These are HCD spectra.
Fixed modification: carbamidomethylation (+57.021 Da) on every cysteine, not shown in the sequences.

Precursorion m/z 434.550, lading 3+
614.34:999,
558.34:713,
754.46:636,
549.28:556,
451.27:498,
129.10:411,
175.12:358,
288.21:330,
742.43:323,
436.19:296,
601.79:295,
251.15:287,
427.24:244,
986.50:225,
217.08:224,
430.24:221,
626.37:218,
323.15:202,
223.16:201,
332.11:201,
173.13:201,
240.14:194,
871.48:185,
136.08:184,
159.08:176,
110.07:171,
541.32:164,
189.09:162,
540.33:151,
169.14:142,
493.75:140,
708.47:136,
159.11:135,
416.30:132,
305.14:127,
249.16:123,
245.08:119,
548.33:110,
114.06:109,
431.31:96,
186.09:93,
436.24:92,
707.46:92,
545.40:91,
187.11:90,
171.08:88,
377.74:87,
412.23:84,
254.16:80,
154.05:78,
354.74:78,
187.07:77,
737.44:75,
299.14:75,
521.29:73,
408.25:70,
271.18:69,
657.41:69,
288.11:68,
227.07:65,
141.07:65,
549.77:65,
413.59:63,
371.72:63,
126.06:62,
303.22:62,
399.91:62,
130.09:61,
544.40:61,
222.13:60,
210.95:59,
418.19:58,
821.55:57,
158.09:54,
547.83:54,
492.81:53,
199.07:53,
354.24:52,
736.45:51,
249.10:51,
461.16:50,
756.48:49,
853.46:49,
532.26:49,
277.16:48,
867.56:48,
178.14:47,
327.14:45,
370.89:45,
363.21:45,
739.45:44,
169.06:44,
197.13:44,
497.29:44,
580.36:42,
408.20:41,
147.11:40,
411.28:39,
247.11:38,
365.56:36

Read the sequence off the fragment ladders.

Precursor m/z = 434.550, charge = 3+, neutral mass = 1300.628 Da.

y series, reading in from the C-terminus, initial value water plus a proton (19.018):
y1 175.12: +156.10 = R
y2 288.21: +113.09 = L/I
y3 451.27: +163.06 = Y
y4 614.34: +163.07 = Y
y5 742.43: +128.09 = K
y6 871.48: +129.05 = E
y7 986.50: +115.02 = D
Intact peptide (MH+) less the final y ion: 315.14 = a gap that could be E + W

These steps get as far as <gap 315.14>DEKYYLR, leaving the gaps open. I and L are not distinguished.

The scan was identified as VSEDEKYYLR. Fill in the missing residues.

315.14: VSE, 315.143 by calculation
Total: 1300.630 Da calculated, 1300.628 Da from the precursor.

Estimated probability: 0.90
Peak assignments:
136.08 → imm. Y
158.09 → y1-NH3
159.11 → a2
175.12 → y1
187.11 → b2
271.18 → y2-NH3
288.21 → y2
332.11 → int(SED)
363.21 → y5-NH3++
371.72 → y5++
427.24 → y6-H2O++
436.24 → y6++
451.27 → y3
461.16 → int(SEDE)
493.75 → y7++
601.79 → y9++
614.34 → y4
742.43 → y5
853.46 → y6-H2O
871.48 → y6
986.50 → y7